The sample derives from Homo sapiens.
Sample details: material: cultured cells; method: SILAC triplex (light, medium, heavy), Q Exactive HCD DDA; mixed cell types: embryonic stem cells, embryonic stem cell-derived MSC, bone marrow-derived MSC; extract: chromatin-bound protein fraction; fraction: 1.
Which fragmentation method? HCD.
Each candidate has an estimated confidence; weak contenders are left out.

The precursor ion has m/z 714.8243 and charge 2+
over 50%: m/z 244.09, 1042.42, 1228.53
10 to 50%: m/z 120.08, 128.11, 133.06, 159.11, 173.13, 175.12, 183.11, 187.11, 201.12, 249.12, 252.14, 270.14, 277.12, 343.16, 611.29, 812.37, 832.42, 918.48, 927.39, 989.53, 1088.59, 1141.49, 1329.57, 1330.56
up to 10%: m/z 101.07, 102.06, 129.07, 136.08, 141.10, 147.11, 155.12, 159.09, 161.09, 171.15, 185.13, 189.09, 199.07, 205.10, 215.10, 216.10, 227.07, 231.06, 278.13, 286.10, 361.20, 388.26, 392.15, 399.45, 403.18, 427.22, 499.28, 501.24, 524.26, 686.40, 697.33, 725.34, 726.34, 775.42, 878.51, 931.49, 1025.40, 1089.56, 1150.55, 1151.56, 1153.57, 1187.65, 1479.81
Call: VTSVDDSNSYWR
Conf.: confident, 99%
Competing matches: -
Mods: none
Calculated mass: 1427.6317 Da
Share of listed intensity explained: 52%
From protein: Stromal cell-derived factor 2 (SDF2, Q99470)
Location: 60-71
Precursor neutral mass: 1427.634 Da
Stretches of unproven order: none
Ions assigned: 136.08 (immonium Y), 159.09 (immonium W), 159.11 (int. SV-CO), 161.09 (int. TS-CO), 173.13 (a2), 175.12 (y1), 183.11 (b2-H2O), 187.11 (int. SV), 189.09 (int. TS), 201.12 (b2), 215.10 (int. VD), 231.06 (int. DD), 270.14 (b3-H2O), 361.20 (y2), 403.18 (int. TSVD), 524.26 (y3), 611.29 (y4), 725.34 (y5), 812.37 (y6), 927.39 (y7), 1025.40 (y8-NH3), 1042.42 (y8), 1141.49 (y9), 1228.53 (y10), 1329.57 (y11)